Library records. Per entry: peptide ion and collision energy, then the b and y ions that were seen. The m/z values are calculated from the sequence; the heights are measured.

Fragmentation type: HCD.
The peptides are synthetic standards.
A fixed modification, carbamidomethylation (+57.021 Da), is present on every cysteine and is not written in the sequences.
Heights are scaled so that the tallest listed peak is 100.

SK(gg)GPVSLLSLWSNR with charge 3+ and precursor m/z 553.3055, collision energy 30
175.1190 6 y1
281.6403 4 y4++
289.1619 4 y2
330.1772 5 b2
335.6796 1 b6++
338.1823 3 y5++
376.1939 28 y3
387.1987 2 b3
392.2216 5 b7++
448.7636 2 b8++
492.2797 3 b9++
562.2732 100 y4
583.3198 12 b5
664.8697 2 y12++
670.3519 27 b6
675.3573 32 y5
762.3893 87 y6
783.4359 54 b7
875.4734 21 y7
896.5200 9 b8
983.5520 11 b9
1096.6361 3 b10

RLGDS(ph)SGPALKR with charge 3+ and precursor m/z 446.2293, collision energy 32
175.1190 27 y1
208.6526 3 y3++
244.1712 2 y4++
270.1924 7 b2
292.6976 100 y5++
303.2139 21 y2
321.2083 32 y6++
327.2139 9 b3
364.7243 3 y7++
416.2980 55 y3
442.2408 19 b4
487.3351 88 y4
584.3879 61 y5
641.4093 23 y6
728.4413 1 y7
753.2927 8 b7
921.3826 1 b9

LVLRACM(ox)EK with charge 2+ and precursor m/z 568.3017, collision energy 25
147.1128 82 y1
213.1598 58 b2
276.1554 28 y2
326.2438 7 b3
423.1908 13 y3
430.7277 15 b7++
462.2255 44 y7++
482.3449 25 b4
495.2490 18 b8++
511.7597 28 y8++
553.3820 21 b5
583.2214 11 y4
654.2585 22 y5
713.4127 28 b6
810.3597 16 y6
860.4481 45 b7
923.4437 55 y7
989.4907 100 b8
1022.5121 8 y8

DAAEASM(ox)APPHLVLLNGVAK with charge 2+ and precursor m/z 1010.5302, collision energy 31
147.1128 11 y1
187.0713 11 b2
218.1499 15 y2
258.1085 15 b3
317.2183 3 y3
374.2398 4 y4
387.1510 17 b4
458.1881 14 b5
488.2827 11 y5
532.3348 4 y10++
545.2202 6 b6
601.3668 5 y6
629.3875 38 y12++
692.2556 4 b7
714.4509 18 y7
763.2927 11 b8
781.9398 5 y15++
813.5193 12 y8
817.4584 4 y16++
1063.6622 14 y10
1160.7150 19 y11
1257.7678 100 y12
1306.6096 5 b13
1328.8049 21 y13
1562.8723 5 y15

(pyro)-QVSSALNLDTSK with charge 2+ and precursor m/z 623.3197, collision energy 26
147.1128 8 y1
211.1077 9 b2
234.1448 13 y2
298.1397 22 b3
335.1925 16 y3
385.1718 16 b4
395.7189 3 y7++
431.2375 3 y8++
450.2195 33 y4
456.2089 38 b5
474.7535 4 y9++
518.2695 6 y10++
563.3035 29 y5
569.2930 13 b6
677.3464 100 y6
683.3359 2 b7
790.4305 98 y7
796.4199 9 b8
861.4677 42 y8
948.4996 14 y9
1035.5317 6 y10

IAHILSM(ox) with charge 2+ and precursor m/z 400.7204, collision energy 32
166.0532 43 y1
185.1284 4 b2
253.0853 27 y2
322.1874 100 b3
366.1693 1 y3
435.2714 33 b4
479.2534 2 y4
548.3555 6 b5
616.3123 1 y5
635.3875 2 b6
687.3494 4 y6

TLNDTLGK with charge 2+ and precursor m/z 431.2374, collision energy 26
147.1128 2 y1
204.1343 10 y2
215.1390 25 b2
317.2183 7 y3
380.7136 4 y7++
418.2660 9 y4
444.2089 2 b4
533.2930 9 y5
647.3359 100 y6
760.4199 9 y7

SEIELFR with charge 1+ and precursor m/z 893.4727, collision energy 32
175.1190 69 y1
217.0819 51 b2
322.1874 18 y2
330.1660 51 b3
435.2714 66 y3
459.2086 100 b4
572.2926 29 b5
677.3981 76 y5

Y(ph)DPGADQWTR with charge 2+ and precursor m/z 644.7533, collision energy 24
175.1190 1 y1
276.1666 2 y2
359.0639 2 b2
462.2459 2 y3
465.7250 100 y8++
513.1381 2 b4
523.2385 3 y9++
584.1752 2 b5
590.3045 2 y4
705.3315 6 y5
776.3686 3 y6
833.3900 3 y7
930.4428 8 y8
1045.4697 2 y9